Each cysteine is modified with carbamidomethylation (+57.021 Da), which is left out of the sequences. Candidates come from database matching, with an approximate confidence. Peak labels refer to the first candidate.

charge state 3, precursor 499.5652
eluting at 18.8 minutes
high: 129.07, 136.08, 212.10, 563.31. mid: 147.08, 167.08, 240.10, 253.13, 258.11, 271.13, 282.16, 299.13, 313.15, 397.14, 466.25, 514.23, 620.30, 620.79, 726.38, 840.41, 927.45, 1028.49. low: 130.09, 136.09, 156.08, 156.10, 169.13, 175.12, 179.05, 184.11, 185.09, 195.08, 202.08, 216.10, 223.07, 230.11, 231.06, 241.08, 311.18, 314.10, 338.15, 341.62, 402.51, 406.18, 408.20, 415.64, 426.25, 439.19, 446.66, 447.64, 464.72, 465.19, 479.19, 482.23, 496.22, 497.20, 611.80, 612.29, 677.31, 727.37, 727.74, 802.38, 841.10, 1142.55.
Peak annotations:
y1 +H 156.08
y2 +P 253.13
y4 +GR 466.25
y5 +P 563.31
y5²⁺ 282.16
y6 +Y 726.38
y7 +N 840.41
y8 +S 927.45
y9 +T 1028.49
y10 +N 1142.55
y11²⁺ +P 620.30
b2 +EQ 258.11
b2-H2O 240.10
b2-NH3 241.08
a2 230.11
internal-PN-CO 184.11
internal-SN 202.08
internal-PN 212.10
internal-NT 216.10
internal-PGR 311.18
internal-PNT 313.15
internal-PNTSN 514.23
immonium Y 136.08
Candidate: EQPNTSNYPGRPH
Assignment confidence: 99%
PTMs: none
Theoretical neutral mass: 1495.6804 Da
Error: -4.4 ppm
Matched intensity: 53%
From protein: DNA, SC102 (AO090102000139, Q2UB25)
Protein positions: 136-148
Species: Aspergillus oryzae
Observed mass: 1495.674 Da
Specificity: one end was not made by the enzyme
Stretches of unproven order: E1-Q2, G10-R11

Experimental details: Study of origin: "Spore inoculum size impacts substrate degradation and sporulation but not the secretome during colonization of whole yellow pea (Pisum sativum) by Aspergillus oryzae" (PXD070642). Organisms in this study: Lathyrus oleraceus and Aspergillus oryzae RIB40. Recorded for this sample: material: aqueous extract of colonized pea; time: 7 days; medium: whole yellow pea (solid-state fermentation). Proteins were digested with trypsin. Measured on Orbitrap Exploris 480.